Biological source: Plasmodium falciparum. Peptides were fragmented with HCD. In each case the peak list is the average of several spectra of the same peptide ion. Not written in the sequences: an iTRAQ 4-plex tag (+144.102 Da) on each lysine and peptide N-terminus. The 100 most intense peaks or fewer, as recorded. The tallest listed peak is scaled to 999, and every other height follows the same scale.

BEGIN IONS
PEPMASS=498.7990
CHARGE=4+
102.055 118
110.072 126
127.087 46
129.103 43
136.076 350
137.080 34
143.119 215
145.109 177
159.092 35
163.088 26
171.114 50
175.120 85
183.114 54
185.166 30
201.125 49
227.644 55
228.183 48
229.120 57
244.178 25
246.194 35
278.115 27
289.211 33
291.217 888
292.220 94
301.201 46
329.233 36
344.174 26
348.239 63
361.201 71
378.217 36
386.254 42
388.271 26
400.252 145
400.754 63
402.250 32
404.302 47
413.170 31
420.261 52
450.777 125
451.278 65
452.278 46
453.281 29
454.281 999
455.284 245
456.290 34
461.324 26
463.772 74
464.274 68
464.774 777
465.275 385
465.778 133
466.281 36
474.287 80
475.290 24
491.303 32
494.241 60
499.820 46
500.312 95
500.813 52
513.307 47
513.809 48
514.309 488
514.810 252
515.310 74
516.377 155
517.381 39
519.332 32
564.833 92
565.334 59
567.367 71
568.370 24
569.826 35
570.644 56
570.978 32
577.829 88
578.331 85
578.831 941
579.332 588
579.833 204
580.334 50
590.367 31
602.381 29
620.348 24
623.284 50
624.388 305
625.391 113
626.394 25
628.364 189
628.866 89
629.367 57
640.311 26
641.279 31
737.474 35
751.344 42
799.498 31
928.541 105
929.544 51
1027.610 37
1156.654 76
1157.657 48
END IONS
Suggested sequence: VKPGEEVEVLGIYK (secure)
Mods: only the fixed ones; Elemental formula: C84[13C]9H154N19[15N]3O25; Residues the ladder does not order: P3-E5
Peak assignments: 102.055 immonium E, 136.076 immonium Y, 137.080 immonium Y isotope, 143.119 LG-CO internal, 145.109 intact tag, 171.114 LG internal, 201.125 EV-CO internal, 227.644 y2++, 229.120 EV internal, 244.178 b1, 291.217 y1, 292.220 y1 isotope, 400.252 b5++, 400.754 b5++ isotope, 413.170 PGEE internal, 454.281 y2, 455.284 y2 isotope, 456.290 y2 2nd isotope, 464.774 b6++, 465.275 b6++ isotope, 465.778 b6++ 2nd isotope, 466.281 b6++ 3rd isotope, 474.287 y7-H2O++, 514.309 b7++, 514.810 b7++ isotope, 515.310 b7++ 2nd isotope, 516.377 b2, 517.381 b2 isotope, 567.367 y3, 568.370 y3 isotope, 569.826 b8-H2O++, 578.831 b8++, 579.332 b8++ isotope, 579.833 b8++ 2nd isotope, 580.334 b8++ 3rd isotope, 624.388 y4, 625.391 y4 isotope, 626.394 y4 2nd isotope, 628.364 b9++, 628.866 b9++ isotope, 629.367 b9++ 2nd isotope, 641.279 PGEEVE internal, 737.474 y5, 799.498 b5, 928.541 b6, 929.544 b6 isotope, 1027.610 b7, 1156.654 b8, 1157.657 b8 isotope